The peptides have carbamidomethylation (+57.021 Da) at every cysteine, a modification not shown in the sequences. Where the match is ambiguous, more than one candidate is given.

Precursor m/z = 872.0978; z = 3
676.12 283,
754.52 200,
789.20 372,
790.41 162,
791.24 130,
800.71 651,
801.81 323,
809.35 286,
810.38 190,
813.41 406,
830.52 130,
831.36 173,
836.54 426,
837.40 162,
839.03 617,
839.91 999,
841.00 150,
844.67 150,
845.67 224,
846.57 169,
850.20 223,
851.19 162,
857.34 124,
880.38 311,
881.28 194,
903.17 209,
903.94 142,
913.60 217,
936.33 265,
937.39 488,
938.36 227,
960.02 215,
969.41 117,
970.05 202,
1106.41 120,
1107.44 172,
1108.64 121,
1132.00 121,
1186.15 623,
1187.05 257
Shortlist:
1. ERIPEALAGPPN(+0.98)DFGLFLSDDDPK (0.55)
2. ERIPEALAGPPNDFGLFLSDDDPK via the M+1 peak (0.10)
3. ER(+0.98)IPEALAGPPNDFGLFLSDDDPK (0.05)
Assignments (top candidate):
676.12 → y6
789.20 → y7
809.35 → b7
810.38 → b7 13C
880.38 → b8
881.28 → b8 13C
913.60 → b17^2
936.33 → y8
937.39 → b9
938.36 → b9 13C
960.02 → y18^2
970.05 → b18^2
1106.41 → y10
1186.15 → b22^2

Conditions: Peptides were produced with trypsin as the protease. Peptides were fragmented with CID. Fragment m/z values are accurate only to about 0.5.